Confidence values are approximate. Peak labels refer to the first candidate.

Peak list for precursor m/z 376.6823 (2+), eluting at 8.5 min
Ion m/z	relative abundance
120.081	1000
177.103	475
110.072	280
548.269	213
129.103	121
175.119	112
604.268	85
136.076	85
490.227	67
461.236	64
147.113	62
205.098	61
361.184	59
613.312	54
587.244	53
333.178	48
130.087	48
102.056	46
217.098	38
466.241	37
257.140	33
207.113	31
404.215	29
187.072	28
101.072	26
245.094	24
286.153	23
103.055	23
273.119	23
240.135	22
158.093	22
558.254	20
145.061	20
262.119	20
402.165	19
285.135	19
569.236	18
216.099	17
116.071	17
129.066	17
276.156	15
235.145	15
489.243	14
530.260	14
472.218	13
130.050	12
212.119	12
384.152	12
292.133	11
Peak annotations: 147.113 -> y1 +K | 276.156 -> y2 +E | 333.178 -> y3 +G | 404.215 -> y4 +A | 461.236 -> y5 +G | 548.269 -> y6 +S | 205.098 -> b2 +GF | 292.133 -> b3 +S | 129.103 -> y1-18 | 130.087 -> y1-17 | 530.260 -> y6-18 | 177.103 -> a2 | 101.072 -> int GA-28 | 129.066 -> int GA | 145.061 -> int SG | 187.072 -> int GE | 216.099 -> int SGA | 273.119 -> int SGAG | 102.056 -> E immonium | 120.081 -> F immonium
Possible identities:
1. GFSGAGEK - 99%
Mods: none | Formula: C32H49N9O12 | Theoretical neutral mass: 751.3501 Da | Explained intensity: 65% | Bonds covered: 6 of 7 | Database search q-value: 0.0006 | Order not fixed by the main ion series: G1-F2

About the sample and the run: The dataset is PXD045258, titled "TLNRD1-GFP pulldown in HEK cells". The sample is from Homo sapiens. Recorded for this sample: strain: HEK293T; material: cell lysate; genotype: transient expression of GFP-TLNRD1; treatment: GFP-TLNRD1 bait; medium: DMEM with 10% fetal bovine serum; extract: GFP-Trap pulldown. Enzymatic digestion was performed using trypsin. Note that the data were acquired on Orbitrap Fusion Lumos with HCD fragmentation.